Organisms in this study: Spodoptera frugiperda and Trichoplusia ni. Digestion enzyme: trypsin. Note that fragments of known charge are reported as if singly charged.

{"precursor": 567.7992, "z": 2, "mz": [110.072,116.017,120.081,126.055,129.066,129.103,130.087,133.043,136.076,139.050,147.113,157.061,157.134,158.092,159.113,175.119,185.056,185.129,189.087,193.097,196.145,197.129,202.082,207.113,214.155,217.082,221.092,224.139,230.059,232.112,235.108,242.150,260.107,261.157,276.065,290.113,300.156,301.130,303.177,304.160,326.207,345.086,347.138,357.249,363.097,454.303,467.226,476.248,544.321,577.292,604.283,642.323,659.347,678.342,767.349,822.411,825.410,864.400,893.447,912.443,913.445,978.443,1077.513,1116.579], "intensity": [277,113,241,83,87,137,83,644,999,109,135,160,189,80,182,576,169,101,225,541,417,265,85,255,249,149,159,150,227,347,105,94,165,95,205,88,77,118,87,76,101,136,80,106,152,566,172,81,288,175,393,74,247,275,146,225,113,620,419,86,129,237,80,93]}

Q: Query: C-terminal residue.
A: That is arginine (R).

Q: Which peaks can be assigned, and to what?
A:
  136.076 Y immonium
  158.092 y1-NH3
  175.119 y1
  214.155 a2
  224.139 b2-H2O
  242.150 b2
  303.177 y2
  476.248 b4
  544.321 y4
  642.323 y5-NH3
  659.347 y5
  822.411 y6
  893.447 y7

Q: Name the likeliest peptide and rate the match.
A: QLAYDQLQR - 0.99

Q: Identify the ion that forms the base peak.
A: The peak at m/z 136.076 belongs to Y immonium, i.e. the immonium ion of tyrosine.

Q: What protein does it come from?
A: Serine/threonine-protein kinase TOR (SFRICE_000979, A0A2H1WT31, Spodoptera frugiperda), residues 1669 to 1677; it is shared, with other genes numbering 1.

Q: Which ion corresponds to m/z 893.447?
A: The ion y7 accounts for m/z 893.447: the last 7 residues (AYDQLQR), charge 1+.